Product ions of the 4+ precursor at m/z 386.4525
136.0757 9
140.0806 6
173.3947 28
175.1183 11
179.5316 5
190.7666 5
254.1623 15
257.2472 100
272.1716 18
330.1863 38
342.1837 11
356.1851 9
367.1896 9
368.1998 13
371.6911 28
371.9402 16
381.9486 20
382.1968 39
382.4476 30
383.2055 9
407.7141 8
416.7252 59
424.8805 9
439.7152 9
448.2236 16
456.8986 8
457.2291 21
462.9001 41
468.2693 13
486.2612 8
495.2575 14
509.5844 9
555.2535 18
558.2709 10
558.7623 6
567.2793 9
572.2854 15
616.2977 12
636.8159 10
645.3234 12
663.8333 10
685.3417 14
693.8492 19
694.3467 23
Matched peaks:
175.12  y1+ +R
272.17  y2+ +P
368.20  y6++
416.73  y7++ +P
330.19  y8+++ +R
645.32  y11++ +EGD
693.85  y12++ +P
462.90  y12+++
254.16  b2+ +RP
383.21  b3+ +E
555.25  b5+ +GD
356.19  b6++ +R
448.22  b8++ +PS
558.27  b10++ +YG
456.90  b12+++ +RP
468.27  y4-NH3+
486.26  y8-NH3++
572.29  y10-NH3++
636.82  y11-NH3++
685.34  y12-NH3++
439.72  b8-NH3++
381.95  prec-H2O++++
382.20  prec-NH3++++
136.08  Imm-Y
382.45  prec-NH3++++ iso1
694.35  y12++ iso1
Best candidate: RPEGDRPSYGRPR [99%]
Chemical formula: C64H103N25O20
Precursor error: -0.1 ppm
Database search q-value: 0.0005
From protein: Uncharacterized protein (FEAC_02160, A0A0D8FY12)
Species: Ferrimicrobium acidiphilum
Measured neutral mass: 1541.781 Da

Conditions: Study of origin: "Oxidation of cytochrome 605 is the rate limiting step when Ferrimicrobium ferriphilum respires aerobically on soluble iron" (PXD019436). Sample source (organism): Ferrimicrobium acidiphilum DSM 19497. The sample: run type: fraction series; strain: DSM 19497; material: cells; fraction: basic reverse phase fraction 04. Cleaved with trypsin. Instrument: Orbitrap Fusion; fragmentation: HCD.